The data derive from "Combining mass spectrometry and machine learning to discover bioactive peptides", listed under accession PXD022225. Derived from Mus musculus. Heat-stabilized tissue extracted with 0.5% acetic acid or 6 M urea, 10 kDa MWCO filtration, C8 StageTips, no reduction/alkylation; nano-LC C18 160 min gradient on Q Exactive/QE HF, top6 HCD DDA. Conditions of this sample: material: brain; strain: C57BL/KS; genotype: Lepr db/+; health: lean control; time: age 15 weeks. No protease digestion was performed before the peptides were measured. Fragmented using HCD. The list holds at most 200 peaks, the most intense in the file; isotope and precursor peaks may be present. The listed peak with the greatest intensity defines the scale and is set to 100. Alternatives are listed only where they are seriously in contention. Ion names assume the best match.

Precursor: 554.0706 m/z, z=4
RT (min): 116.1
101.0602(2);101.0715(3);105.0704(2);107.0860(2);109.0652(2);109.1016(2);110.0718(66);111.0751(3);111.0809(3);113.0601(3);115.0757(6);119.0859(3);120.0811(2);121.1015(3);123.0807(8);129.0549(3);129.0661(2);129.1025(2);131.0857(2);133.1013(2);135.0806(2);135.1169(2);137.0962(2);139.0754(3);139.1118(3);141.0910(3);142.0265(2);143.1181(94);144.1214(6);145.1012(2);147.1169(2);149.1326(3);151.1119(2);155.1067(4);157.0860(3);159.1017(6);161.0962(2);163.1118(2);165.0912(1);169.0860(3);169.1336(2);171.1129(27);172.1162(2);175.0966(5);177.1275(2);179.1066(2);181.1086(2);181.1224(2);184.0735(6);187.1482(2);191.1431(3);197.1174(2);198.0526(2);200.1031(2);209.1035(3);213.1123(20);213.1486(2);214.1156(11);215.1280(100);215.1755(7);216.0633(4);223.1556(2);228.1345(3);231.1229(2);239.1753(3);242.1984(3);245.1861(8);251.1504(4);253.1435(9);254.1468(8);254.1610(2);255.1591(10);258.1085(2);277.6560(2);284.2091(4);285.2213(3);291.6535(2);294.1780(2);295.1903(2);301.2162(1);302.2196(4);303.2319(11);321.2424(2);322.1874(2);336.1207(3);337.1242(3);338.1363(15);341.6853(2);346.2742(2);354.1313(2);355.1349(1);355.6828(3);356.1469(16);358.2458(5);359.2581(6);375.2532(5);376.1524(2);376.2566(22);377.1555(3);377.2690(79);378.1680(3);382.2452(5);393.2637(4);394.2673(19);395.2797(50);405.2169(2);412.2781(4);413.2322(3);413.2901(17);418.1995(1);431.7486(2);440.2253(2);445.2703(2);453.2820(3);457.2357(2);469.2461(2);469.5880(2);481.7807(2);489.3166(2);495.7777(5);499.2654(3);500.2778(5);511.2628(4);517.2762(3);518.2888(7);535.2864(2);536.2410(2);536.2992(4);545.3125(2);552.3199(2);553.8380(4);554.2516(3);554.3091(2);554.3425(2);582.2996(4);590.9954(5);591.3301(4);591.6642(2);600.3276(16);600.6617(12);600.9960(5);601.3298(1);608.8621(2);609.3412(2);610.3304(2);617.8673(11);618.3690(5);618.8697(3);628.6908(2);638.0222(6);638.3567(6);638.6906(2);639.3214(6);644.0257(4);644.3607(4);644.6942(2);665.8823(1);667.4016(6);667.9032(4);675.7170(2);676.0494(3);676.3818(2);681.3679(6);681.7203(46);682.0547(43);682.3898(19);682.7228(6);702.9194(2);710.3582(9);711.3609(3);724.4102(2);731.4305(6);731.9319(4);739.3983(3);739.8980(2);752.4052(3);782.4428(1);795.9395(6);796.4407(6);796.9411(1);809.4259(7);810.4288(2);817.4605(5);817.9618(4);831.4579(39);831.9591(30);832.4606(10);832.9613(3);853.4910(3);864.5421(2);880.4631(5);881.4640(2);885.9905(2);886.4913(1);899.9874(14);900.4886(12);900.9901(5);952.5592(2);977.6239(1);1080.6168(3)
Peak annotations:
y2: 245.1861
y3: 382.2452
y4: 453.2820
y8: 864.5421
y9: 977.6239
y9++: 489.3166
y11++: 617.8673
y12++: 667.4016
y12+++: 445.2703
y13++: 702.9194
y14++: 731.4305
y20+++: 681.7203
b2: 171.1129
b6: 610.3304
b7: 681.3679
b8: 752.4052
b9: 809.4259
b9++: 405.2169
b10: 880.4631
y11-H2O++: 608.8621
a2: 143.1181
a8: 724.4102
internal-AAG: 200.1031
internal-GAV: 228.1345
internal-GEA: 258.1085
internal-LAH: 322.1874
internal-PRGE: 440.2253
internal-PRGEA: 511.2628
internal-PRGEAA: 582.2996
immonium Q: 101.0715
immonium H: 110.0718
immonium H isotope: 111.0751
a2 isotope: 144.1214
b2 isotope: 172.1162
y11++ isotope: 618.3690
y11++ 2nd isotope: 618.8697
y12++ isotope: 667.9032
y20+++ isotope: 682.0547
y20+++ 2nd isotope: 682.3898
y20+++ 3rd isotope: 682.7228
y14++ isotope: 731.9319
b9 isotope: 810.4288
b10 isotope: 881.4640
Ranking:
1. AVPRGEAAGAVQELARALAHLL	high, 90%
Precursor mass error: +4.2 ppm
Bonds covered: 12 of 21
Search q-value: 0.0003
Protein: ProSAAS (Pcsk1n, Q9QXV0)
Position in protein: 62-83
Protein's organism: Mus musculus
Stretches of unproven order: A1-V2, P3-E6, Q12-E13, A15-L18